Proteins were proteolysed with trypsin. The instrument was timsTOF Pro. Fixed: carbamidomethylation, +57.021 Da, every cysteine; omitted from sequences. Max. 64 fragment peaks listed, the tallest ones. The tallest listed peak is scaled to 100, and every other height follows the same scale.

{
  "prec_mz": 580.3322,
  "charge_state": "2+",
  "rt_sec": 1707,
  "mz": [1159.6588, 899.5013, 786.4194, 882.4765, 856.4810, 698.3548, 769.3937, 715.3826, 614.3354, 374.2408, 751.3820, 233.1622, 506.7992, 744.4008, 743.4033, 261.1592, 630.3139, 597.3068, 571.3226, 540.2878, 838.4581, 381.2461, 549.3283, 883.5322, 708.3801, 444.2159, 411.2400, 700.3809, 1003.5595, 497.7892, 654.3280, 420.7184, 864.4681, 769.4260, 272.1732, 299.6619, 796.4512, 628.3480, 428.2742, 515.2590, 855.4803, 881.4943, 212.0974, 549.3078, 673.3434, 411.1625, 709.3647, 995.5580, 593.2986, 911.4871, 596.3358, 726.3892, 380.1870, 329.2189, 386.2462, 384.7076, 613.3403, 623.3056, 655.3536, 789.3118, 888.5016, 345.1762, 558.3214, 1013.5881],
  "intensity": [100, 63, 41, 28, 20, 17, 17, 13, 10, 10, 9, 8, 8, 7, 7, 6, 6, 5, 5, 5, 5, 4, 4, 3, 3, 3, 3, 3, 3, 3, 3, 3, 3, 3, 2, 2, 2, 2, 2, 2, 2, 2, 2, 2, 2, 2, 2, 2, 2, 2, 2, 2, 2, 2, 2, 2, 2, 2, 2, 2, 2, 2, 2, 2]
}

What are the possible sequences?
FILATGERPR
Confidence in the match: 99%

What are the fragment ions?
1159.66,p
899.50,y8
786.42,y7
882.48,y8-NH3
698.35,y6-NH3
769.39,y7-NH3
715.38,y6
614.34,y5
374.24,b3
233.16,a2
506.80,y9^2
261.16,b2
597.31,y5-NH3
571.32,p-H2O^2
540.29,y4-NH3
444.22,TGER internal
411.24,y3-NH3
497.79,y9-H2O^2
272.17,y2
428.27,y3
881.49,y8-H2O
995.56,y9-NH3
596.34,y5-H2O
384.71,y7-H2O^2
888.50,b8

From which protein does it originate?
thioredoxin-disulfide reductase (NADPH) (GSONMT00081060001, A0A060VZ45, Oncorhynchus mykiss), residues 309 to 318; the same sequence is also encoded elsewhere (other genes: 10).

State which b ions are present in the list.
b2, b3 and b8.

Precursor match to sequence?
Using the theoretical m/z of 580.3327, one obtains an error of -0.9 ppm.

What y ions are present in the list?
y2, y3, y5, y6, y7, y8 and y9.